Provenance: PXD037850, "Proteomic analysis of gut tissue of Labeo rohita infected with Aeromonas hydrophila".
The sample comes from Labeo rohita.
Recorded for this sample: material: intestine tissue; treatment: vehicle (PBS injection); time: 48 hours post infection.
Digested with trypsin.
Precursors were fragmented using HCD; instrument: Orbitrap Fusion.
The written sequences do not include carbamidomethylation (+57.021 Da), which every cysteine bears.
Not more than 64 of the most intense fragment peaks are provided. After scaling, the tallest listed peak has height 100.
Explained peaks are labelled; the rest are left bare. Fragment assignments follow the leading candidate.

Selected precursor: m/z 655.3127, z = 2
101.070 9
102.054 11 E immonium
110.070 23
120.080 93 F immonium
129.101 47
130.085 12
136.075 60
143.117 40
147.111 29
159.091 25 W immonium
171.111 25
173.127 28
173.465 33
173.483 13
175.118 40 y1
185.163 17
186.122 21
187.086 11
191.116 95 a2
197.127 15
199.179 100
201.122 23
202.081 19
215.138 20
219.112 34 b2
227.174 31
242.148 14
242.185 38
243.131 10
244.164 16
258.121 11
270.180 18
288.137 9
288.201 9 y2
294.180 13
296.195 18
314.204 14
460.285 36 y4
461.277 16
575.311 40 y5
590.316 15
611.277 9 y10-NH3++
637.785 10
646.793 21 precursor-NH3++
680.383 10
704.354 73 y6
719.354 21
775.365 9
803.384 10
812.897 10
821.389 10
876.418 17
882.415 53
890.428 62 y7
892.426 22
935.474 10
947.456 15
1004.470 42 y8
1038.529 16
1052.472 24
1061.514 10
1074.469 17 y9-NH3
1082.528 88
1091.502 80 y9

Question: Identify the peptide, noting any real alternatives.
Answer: AFSNWEDTAIR - 0.99

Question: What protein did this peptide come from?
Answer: Microsomal glutathione S-transferase 1 (H4Q32_021756, A0ABQ8MSW5), residues 40 to 50 (other genes whose proteins hold it: 1).